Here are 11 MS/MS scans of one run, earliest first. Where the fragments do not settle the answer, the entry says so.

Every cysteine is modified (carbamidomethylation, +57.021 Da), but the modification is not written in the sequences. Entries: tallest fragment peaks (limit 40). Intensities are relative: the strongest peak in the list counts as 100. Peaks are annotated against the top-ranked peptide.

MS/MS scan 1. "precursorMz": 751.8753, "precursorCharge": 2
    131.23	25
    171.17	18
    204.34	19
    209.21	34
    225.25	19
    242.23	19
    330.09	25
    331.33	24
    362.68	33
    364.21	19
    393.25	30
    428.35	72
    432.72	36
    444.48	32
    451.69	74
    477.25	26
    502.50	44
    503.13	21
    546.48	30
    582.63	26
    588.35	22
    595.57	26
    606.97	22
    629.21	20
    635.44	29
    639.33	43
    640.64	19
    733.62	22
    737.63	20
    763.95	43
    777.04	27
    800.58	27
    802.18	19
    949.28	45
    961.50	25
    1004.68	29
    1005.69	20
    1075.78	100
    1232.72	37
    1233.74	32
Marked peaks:
y8: 1004.68
y8++: 503.13
y9 +A: 1075.78
b5: 428.35
y6-H2O: 800.58
a2: 131.23
y8 isotope: 1005.69
Top hit: SALGVAGEQEKEER
Chance of being right: 60%

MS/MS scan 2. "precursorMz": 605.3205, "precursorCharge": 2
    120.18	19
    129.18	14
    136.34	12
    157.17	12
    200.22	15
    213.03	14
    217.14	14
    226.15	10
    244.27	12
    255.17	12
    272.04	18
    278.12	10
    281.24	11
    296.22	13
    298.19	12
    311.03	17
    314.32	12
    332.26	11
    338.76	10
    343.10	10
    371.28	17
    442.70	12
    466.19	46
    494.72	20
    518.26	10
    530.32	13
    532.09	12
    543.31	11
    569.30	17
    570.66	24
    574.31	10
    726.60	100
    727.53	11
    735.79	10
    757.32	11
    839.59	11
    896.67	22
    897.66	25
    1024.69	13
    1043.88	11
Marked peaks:
y7: 726.60
y9 +GL: 896.67
y11 +GA: 1024.69
b5: 314.32
y1-H2O: 157.17
b5-H2O: 296.22
b7-H2O: 466.19
b6 or y3: 371.28
y8 or b11: 839.59
y7 isotope: 727.53
Top hit: GGAGAGLPGNSVPR
Chance of being right: 90%

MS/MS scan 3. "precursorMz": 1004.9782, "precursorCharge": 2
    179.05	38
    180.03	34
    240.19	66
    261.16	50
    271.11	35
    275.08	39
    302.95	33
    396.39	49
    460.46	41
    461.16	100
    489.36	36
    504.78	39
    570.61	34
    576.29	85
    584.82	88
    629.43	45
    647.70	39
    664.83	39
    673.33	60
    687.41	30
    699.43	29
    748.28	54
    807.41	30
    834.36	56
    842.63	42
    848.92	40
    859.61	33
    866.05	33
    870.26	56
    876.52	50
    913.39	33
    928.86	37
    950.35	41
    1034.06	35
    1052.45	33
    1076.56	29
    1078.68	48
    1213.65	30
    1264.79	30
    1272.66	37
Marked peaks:
y2 +QK: 275.08
y4 +GE: 461.16
y5 +D: 576.29
y7 +TA: 748.28
y8 +Q: 876.52
y10 +TV: 1076.56
b2 +IM(+15.99): 261.16
b4 +QA: 460.46
b8: 834.36
Top hit: IM(+15.99)QATADSVTVQTADGEQK
Chance of being right: 99%

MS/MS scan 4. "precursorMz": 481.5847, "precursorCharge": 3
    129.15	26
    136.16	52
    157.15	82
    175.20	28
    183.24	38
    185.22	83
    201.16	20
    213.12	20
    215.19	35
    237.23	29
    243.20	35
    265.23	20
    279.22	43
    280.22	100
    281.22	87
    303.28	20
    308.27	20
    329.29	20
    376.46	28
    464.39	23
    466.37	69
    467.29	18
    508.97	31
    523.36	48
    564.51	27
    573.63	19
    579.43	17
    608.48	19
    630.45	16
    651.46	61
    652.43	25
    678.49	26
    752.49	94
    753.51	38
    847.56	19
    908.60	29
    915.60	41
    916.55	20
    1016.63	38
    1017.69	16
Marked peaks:
y1 +R: 175.20
y3 +GP: 329.29
y4 +H: 466.37
y5 +G: 523.36
y7 +GA: 651.46
y8 +T: 752.49
y9 +Y: 915.60
y10 +T: 1016.63
y10++: 508.97
y11++ +E: 573.63
b2 +IA: 185.22
y11-H2O++: 564.51
a2 or y1-H2O: 157.15
imm(Y): 136.16
y4 isotope: 467.29
y7 isotope: 652.43
y8 isotope: 753.51
y9 isotope: 916.55
y10 isotope: 1017.69
Top hit: IAIETYTGAGHGPR
Chance of being right: 99%

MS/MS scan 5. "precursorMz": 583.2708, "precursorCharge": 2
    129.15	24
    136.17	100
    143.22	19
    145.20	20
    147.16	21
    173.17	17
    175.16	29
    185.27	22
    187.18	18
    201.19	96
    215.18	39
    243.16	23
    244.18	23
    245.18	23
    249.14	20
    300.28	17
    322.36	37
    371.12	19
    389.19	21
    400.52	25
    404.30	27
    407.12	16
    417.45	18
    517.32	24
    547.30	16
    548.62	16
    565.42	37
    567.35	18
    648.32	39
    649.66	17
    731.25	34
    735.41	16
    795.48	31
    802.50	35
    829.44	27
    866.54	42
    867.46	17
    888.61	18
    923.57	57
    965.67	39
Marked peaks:
y1 +R: 175.16
y3 +ND: 404.30
y4 +L: 517.32
y5 +M: 648.32
y6 +M(+15.99): 795.48
y7 +A: 866.54
y8 +V: 965.67
b2 +AE: 201.19
b3 +V: 300.28
a2: 173.17
y7 isotope: 867.46
Top hit: AEVAM(+15.99)MLNDR
Chance of being right: 95%
Alternative assignments: AEVAMM(+15.99)LNDR (prob. 5%)

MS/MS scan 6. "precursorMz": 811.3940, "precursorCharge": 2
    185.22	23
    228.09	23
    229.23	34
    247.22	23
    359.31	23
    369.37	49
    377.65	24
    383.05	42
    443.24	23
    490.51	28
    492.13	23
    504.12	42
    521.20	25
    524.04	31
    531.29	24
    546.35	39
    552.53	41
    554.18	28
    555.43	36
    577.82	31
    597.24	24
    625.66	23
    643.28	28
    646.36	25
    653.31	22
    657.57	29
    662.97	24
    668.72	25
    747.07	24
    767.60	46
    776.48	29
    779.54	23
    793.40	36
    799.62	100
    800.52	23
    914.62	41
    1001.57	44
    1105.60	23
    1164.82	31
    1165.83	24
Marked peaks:
y7: 799.62
y8 +D: 914.62
y9 +S: 1001.57
y10 +Y: 1164.82
b3 +LGG: 228.09
b11: 1105.60
y7 isotope: 800.52
y10 isotope: 1165.83
Top hit: LGGETYSDPQGQLTR
Chance of being right: 90%

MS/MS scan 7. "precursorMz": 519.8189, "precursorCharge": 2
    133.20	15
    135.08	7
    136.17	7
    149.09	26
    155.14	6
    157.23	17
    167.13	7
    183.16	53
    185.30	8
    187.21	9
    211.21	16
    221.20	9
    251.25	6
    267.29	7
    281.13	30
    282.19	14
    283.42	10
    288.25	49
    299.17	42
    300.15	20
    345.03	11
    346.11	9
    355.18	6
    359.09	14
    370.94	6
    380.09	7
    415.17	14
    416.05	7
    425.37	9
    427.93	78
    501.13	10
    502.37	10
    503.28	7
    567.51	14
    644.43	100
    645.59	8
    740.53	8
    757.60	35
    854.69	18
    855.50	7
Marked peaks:
y2 +LR: 288.25
y6: 644.43
y7 +L: 757.60
y8 +P: 854.69
y8++: 427.93
b2 +LA: 185.30
b3 +P: 282.19
y7-NH3: 740.53
b2-H2O: 167.13
a2: 157.23
y6 isotope: 645.59
y8 isotope: 855.50
Top hit: LAPLGALDLR
Chance of being right: 90%

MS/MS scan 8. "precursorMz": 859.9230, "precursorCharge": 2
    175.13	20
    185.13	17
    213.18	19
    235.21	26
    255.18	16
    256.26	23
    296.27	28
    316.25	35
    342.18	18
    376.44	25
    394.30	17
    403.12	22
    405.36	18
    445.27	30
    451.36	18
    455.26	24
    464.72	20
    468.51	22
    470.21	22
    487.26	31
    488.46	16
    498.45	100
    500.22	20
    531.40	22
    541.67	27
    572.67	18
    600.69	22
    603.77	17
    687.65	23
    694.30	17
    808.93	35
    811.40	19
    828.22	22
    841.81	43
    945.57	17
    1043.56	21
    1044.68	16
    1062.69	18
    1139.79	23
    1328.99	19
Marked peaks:
y1 +R: 175.13
y4 +PPE: 498.45
y9++: 531.40
y12 +PVA: 1328.99
b10: 945.57
y9-H2O: 1043.56
b3-H2O: 316.25
b5-H2O: 470.21
a2: 235.21
y9-H2O isotope: 1044.68
Top hit: DFAGPVASAEYLPPER
Chance of being right: 90%

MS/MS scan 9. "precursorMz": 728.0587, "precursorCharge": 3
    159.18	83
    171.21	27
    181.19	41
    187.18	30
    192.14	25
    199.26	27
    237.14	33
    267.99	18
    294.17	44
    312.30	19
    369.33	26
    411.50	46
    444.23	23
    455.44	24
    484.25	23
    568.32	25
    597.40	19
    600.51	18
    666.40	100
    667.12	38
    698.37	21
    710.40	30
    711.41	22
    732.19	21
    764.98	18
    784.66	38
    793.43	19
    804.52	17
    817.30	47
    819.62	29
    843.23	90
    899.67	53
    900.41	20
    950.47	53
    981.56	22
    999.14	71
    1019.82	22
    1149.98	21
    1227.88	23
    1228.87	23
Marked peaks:
y7: 819.62
y9 +SL: 1019.82
y11 +AH: 1227.88
y15++: 793.43
y16++ +V: 843.23
y17++ +L: 899.67
y18++ +T: 950.47
y19+++ +P: 666.40
b2 +SV: 187.18
b6: 597.40
y15-H2O++: 784.66
a2: 159.18
Top hit: SVPTLVSGDVAHSLSGFRPQK
Chance of being right: 90%

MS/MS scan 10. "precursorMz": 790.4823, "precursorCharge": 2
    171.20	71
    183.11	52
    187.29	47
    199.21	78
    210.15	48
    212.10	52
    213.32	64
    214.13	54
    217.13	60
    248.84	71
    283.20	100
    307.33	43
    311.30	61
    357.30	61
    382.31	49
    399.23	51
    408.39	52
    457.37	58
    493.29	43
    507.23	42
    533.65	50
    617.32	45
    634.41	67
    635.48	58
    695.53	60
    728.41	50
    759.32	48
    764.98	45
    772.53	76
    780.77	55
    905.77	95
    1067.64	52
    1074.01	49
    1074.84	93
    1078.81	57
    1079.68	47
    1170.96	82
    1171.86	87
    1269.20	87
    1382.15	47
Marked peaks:
y3 +PIK: 357.30
y6 +PQL: 695.53
y8 +PL: 905.77
y11 +PPA: 1170.96
y12++ +P: 634.41
b2 +VV: 199.21
b6: 507.23
b9 +PAP: 772.53
a2: 171.20
a5: 382.31
Top hit: VVGGPPPAPLPQLPIK
Chance of being right: 99%

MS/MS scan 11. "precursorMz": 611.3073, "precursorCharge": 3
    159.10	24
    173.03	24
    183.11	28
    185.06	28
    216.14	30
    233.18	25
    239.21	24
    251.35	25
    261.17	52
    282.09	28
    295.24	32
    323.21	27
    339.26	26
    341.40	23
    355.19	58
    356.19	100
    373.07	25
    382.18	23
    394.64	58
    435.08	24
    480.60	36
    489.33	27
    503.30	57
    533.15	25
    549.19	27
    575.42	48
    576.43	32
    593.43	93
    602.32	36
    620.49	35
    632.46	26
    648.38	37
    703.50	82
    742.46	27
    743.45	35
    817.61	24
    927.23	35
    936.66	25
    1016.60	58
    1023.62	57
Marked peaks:
y4: 503.30
y5 +E: 632.46
y6 +A: 703.50
b2 +LF: 261.17
b9: 1016.60
b7-H2O: 742.46
a2: 233.18
Top hit: LFGEEPSQQIAEDLQK
Chance of being right: 90%

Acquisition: Digestion enzyme: trypsin. Fragmentation was carried out by HCD. Fragment tolerance: 0.5 m/z.